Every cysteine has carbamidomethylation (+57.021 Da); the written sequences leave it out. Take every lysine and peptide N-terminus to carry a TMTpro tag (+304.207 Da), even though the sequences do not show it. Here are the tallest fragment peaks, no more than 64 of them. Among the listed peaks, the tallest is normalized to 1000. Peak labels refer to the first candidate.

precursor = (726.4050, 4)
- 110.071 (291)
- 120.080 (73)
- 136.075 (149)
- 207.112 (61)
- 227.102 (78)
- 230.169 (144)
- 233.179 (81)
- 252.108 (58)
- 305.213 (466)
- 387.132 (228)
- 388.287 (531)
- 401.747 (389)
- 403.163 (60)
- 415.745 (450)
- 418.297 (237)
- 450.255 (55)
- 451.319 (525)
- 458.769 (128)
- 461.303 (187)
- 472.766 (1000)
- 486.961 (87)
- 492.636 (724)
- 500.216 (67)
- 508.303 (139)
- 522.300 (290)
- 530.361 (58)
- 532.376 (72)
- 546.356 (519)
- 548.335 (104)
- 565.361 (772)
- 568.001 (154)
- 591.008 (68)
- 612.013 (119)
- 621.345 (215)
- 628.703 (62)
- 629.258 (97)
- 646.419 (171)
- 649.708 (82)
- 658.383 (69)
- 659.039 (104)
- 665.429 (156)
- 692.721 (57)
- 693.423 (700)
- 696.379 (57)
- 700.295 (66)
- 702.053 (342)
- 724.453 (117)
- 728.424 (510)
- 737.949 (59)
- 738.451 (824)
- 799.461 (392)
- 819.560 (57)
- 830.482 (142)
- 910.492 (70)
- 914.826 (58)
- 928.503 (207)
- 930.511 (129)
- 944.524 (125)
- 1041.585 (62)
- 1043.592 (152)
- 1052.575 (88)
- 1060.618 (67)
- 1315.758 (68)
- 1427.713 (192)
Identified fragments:
y1: 451.319
y2: 565.361
y3: 728.424
y4: 799.461
y5: 928.503
y6: 1041.585
y9: 1427.713
y10²⁺: 930.511
b1: 418.297
b2: 546.356
b3: 693.423
b4: 830.482
b4²⁺: 415.745
b5: 944.524
b5²⁺: 472.766
b6: 1043.592
b6²⁺: 522.300
b7²⁺: 738.451
b7³⁺: 492.636
b9³⁺: 568.001
b10³⁺: 621.345
b11³⁺: 659.039
b12²⁺: 1052.575
b12³⁺: 702.053
y2-NH3: 548.335
y5-H2O: 910.492
a3: 665.429
int(PE): 227.102
int(HN): 252.108
int(PEC): 387.132
int(ECL): 403.163
int(PECL): 500.216
int(KP): 530.361
int(VK): 532.376
int(PECLE): 629.258
int(NVK): 646.419
int(PECLEA): 700.295
imm H: 110.071
imm F: 120.080
imm Y: 136.075
whole tag: 305.213
Peptide call: LQFHNVKPECLEAYNK (99%)
Mods: only the fixed ones
Formula: C113[13C]21H211N27[15N]6O35S
Monoisotopic mass: 2901.5993 Da
Matched intensity: 80%
Bond coverage: 14 of 15
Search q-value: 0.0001
Residues the ladder does not order: P8-E9

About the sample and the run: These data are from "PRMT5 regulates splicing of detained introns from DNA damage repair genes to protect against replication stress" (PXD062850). Organism of origin: Homo sapiens. The sample: material: Merkel cell carcinoma cells. Proteolytic enzyme: trypsin. The mass spectrometer used was Orbitrap Eclipse, with HCD as the fragmentation method.